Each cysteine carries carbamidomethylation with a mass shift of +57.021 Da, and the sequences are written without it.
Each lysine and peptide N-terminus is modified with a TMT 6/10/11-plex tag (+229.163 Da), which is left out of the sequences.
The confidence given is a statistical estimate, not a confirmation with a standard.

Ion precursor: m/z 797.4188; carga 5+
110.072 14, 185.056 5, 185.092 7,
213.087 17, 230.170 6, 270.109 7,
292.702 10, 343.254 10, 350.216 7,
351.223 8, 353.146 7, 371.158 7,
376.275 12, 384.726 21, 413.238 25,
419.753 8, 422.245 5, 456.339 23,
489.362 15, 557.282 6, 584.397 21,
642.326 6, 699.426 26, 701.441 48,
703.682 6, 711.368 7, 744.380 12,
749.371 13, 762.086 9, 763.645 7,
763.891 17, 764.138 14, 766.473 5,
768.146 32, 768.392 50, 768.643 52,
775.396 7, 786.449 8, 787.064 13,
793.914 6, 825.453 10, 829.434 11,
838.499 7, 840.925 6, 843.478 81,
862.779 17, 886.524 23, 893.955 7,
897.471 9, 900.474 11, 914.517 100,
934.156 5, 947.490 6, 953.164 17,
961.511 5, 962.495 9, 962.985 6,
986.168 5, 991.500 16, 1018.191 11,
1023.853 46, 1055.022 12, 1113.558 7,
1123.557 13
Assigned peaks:
m/z 376.275: y1 +K
m/z 489.362: y2 +I
m/z 701.441: y4 +PD
m/z 351.223: y4^2+
m/z 838.499: y5 +H
m/z 419.753: y5^2+
m/z 1113.558: y7 +CD
m/z 557.282: y7^2+
m/z 744.380: y10^2+ +NFI
m/z 793.914: y11^2+ +V
m/z 829.434: y12^2+ +A
m/z 893.955: y13^2+ +E
m/z 1055.022: y16^2+ +GQH
m/z 703.682: y16^3+
m/z 1123.557: y17^2+ +H
m/z 749.371: y17^3+
m/z 787.064: y18^3+ +I
m/z 862.779: y20^3+ +NI
m/z 900.474: y21^3+ +L
m/z 934.156: y22^3+ +T
m/z 953.164: y23^3+ +G
m/z 991.500: y24^3+ +D
m/z 1023.853: y25^3+ +P
m/z 343.254: b1 +L
m/z 456.339: b2 +L
m/z 584.397: b3 +Q
m/z 699.426: b4 +D
m/z 786.449: b5 +S
m/z 843.478: b6 +G
m/z 914.517: b7 +A
m/z 886.524: a7
m/z 185.092: internal PD-CO
m/z 213.087: internal PD
m/z 270.109: internal PDG
m/z 371.158: internal PDGT
m/z 110.072: H immonium
m/z 230.170: cleaved tag
Proposed sequence: LLQDSGAPDGTLNIIHGQHEAVNFICDHPDIK
Match confidence: confident, 99%
Mods: only the fixed ones
Elemental formula: C169[13C]8H278N46[15N]2O54S
Monoisotopic mass: 3982.0413 Da
Intensity explained: 65%
Precursor neutral mass: 3982.058 Da
Order not shown by the fragments: N13-I14, G17-H19, N23-I25, C26-D27, P29-D30

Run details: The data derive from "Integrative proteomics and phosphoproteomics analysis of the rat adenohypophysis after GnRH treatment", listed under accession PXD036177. Organism of origin: Rattus norvegicus. Conditions of this sample: material: adenohypophysis; multiplexed conditions: negative control and GnRH (gonadorelin) treated. Enzymatic digestion was performed using trypsin. MS2 spectra: HCD, acquired on Q Exactive HF.